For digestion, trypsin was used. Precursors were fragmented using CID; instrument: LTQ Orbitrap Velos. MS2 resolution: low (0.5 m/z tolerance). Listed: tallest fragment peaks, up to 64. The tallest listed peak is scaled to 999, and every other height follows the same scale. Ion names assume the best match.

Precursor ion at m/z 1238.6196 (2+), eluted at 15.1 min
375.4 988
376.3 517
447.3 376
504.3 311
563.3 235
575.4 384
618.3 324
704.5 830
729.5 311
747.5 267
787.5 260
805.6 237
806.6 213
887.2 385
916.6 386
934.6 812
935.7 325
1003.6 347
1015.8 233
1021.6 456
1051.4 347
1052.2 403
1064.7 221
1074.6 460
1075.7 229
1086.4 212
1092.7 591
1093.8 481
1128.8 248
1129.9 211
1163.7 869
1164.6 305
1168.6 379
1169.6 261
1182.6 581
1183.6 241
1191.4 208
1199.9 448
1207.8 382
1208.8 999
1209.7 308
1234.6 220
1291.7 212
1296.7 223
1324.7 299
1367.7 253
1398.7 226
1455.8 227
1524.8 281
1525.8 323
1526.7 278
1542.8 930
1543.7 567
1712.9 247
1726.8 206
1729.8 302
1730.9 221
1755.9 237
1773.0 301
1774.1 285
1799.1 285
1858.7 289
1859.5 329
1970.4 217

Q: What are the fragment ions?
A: 375.4 [y_3]; 1542.8 [y_15]; 1163.7 [b_10]; 704.5 [b_5]; 934.6 [b_7]; 1092.7 [b_9]; 1543.7 [y_15+i]; 1093.8 [b_9+i]; 1074.6 [b_9-H2O]; 1021.6 [b_8]; 916.6 [b_7-H2O]; 887.2 [y_17^2]; 575.4 [b_4]; 1168.6 [y_10-NH3]; 447.3 [b_2]; 1003.6 [b_8-H2O]; 935.7 [b_7+i]; 618.3 [y_5]; 504.3 [b_3]; 1164.6 [b_10+i]; 1729.8 [b_16]; 1773.0 [y_17]; 1774.1 [y_17+i]; 1524.8 [y_15-H2O]; 747.5 [y_6]; 1169.6 [y_10-NH3+i]; 787.5 [b_6-H2O]; 1367.7 [y_13-NH3]; 1712.9 [b_16-NH3]; 805.6 [b_6]; 1755.9 [y_17-NH3]; 1015.8 [y_20^2]; 1075.7 [b_9-H2O+i]; 1455.8 [y_14]; 1296.7 [y_12-NH3]; 1064.7 [a_9]; 1730.9 [b_16+i]; 1234.6 [b_11]; 1291.7 [b_12]

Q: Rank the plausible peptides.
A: (itraq8)-AAGAETESAAAGPQGREQDVTR (0.99)

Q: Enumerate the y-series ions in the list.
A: y3, y5, y6, y14, y15, y17 and y20.